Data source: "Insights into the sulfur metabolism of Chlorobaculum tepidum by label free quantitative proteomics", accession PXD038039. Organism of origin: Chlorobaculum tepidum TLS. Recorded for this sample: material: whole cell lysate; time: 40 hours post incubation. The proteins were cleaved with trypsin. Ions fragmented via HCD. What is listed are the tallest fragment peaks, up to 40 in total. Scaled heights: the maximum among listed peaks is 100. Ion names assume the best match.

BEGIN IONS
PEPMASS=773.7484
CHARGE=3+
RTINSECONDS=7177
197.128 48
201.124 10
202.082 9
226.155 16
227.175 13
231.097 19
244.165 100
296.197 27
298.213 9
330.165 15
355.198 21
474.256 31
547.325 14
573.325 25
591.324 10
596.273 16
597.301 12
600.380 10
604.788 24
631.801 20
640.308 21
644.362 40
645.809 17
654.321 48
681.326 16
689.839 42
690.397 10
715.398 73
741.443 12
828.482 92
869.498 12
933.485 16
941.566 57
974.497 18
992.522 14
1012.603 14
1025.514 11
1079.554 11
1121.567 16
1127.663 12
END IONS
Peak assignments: 244.165 y_2, 474.256 y_4, 573.325 y_5, 644.362 y_6, 715.398 y_7, 828.482 y_8, 941.566 y_9, 1012.603 y_10, 197.128 b_2, 296.197 b_3, 690.397 b_7, 992.522 b_10, 1079.554 b_11, 597.301 b_12^2, 654.321 b_13^2, 689.839 b_14^2, 226.155 y_2-H2O, 355.198 y_3-H2O, 974.497 b_10-H2O, 645.809 b_13-NH3^2, 681.326 b_14-NH3^2, 201.124 VT internal, 202.082 NS internal, 227.175 LL internal, 231.097 TE internal, 298.213 ALL internal, 330.165 VTE internal, 591.324 PVVSHA internal
Match: VPVVSHASTNSNNALLAAVTEPK [99%]
Elemental formula: C100H167N29O34; Monoisotopic mass: 2318.2230 Da; Precursor mass error: +0.1 ppm; Cleavages seen: 14 of 22; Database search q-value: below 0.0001; Organism: Chlorobaculum tepidum